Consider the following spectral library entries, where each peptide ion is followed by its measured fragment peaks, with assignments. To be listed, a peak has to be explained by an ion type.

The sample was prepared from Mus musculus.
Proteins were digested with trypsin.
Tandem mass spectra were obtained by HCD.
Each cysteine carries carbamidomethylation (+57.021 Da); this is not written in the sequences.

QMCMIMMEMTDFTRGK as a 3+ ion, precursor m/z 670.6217
101.071/11 (a1)
102.056/19 (imm E)
104.053/100 (imm M)
120.081/26 (imm F)
129.103/19 (y1-H2O)
130.087/7 (y1-NH3)
133.043/60 (imm C(cam))
147.113/6 (y1)
215.085/12 (internal MT-H2O)
217.137/42 (internal MI-CO)
232.112/16 (a2)
233.096/21 (internal MT)
235.094/21 (internal MM-CO)
242.096/13 (b2-H2O)
243.080/14 (b2-NH3)
245.132/28 (internal MI)
260.107/14 (b2)
261.091/29 (internal ME)
263.089/15 (internal MM)
264.084/19 (internal MC-CO)
292.079/40 (internal MC)
376.172/7 (internal MIM)
392.131/21 (internal MME)
402.127/14 (b3-H2O)
403.111/100 (b3-NH3)
405.162/20 (internal CMI)
420.137/9 (b3)
423.119/10 (internal MCM)
461.283/18 (y4)
478.238/8 (y8²⁺)
533.168/26 (b4-H2O)
533.753/7 (y9-H2O²⁺)
534.154/7 (b4-NH3)
536.203/6 (internal MCMI)
591.324/6 (y5-NH3)
608.352/68 (y5)
646.252/37 (b5-H2O)
723.379/44 (y6)
777.292/31 (b6-H2O)
807.406/7 (y7-NH3)
824.427/83 (y7)
908.331/9 (b7-H2O)
955.468/57 (y8)
1037.372/9 (b8-H2O)
1066.500/13 (y9-H2O)
1084.510/40 (y9)
1215.552/25 (y10)
1346.593/17 (y11)
ID confidence: high, 99%